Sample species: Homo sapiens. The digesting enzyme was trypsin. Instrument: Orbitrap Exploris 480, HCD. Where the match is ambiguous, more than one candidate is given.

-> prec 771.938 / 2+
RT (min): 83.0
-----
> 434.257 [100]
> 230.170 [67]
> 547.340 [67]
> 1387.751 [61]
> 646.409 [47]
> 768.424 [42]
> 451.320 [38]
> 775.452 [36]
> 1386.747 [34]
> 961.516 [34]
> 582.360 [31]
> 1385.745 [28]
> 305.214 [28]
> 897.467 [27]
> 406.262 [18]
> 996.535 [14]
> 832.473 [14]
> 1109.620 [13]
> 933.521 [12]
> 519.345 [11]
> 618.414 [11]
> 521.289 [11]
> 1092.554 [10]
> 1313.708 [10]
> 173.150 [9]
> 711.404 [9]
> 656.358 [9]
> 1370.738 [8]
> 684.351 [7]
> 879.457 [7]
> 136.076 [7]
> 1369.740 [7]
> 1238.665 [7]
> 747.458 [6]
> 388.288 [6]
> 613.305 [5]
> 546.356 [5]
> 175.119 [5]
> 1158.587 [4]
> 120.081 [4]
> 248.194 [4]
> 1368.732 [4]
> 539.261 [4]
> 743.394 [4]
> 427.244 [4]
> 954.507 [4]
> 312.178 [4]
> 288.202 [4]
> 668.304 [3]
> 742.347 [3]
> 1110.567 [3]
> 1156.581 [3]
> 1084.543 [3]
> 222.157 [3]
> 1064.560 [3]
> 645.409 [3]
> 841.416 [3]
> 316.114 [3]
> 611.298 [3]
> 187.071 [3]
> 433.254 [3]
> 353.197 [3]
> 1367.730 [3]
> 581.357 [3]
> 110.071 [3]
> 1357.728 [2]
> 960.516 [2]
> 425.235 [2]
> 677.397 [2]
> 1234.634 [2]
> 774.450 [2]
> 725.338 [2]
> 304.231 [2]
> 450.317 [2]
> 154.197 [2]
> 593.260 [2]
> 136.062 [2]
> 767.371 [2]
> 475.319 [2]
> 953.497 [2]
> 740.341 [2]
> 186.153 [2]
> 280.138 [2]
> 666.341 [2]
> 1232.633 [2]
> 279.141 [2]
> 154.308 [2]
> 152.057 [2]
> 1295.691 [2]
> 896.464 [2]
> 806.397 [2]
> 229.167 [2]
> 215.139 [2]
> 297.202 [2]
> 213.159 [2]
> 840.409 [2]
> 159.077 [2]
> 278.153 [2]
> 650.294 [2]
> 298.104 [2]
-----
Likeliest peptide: (+304.21)-ELVEGEMK(+304.21) (0.99)
Monoisotopic mass: 1541.8620 Da
Explained intensity: 58%
Protein match: Scaffold attachment factor B1 (SAFB, Q15424)
Organism: Homo sapiens
Measured neutral mass: 1541.861 Da
Stretches of unproven order: none
Annotated peaks: internal-EG-CO = 159.077; internal-EG = 187.071; internal-LV = 213.159; internal-EGE-H2O = 298.104; cleaved tag = 305.214; internal-EGE = 316.114; a(1) = 406.262; b(1) = 434.257; y(1) = 451.320; a(2) = 519.345; b(2) = 547.340; y(2) = 582.360; a(3) = 618.414; b(3) = 646.409; y(3) = 711.404; a(4) = 747.458; y(4) = 768.424; b(4) = 775.452; b(5) = 832.473; y(5)-H2O = 879.457; y(5) = 897.467; a(6) = 933.521; b(6) = 961.516; y(6) = 996.535; a(7) = 1064.560; b(7) = 1092.554; y(7) = 1109.620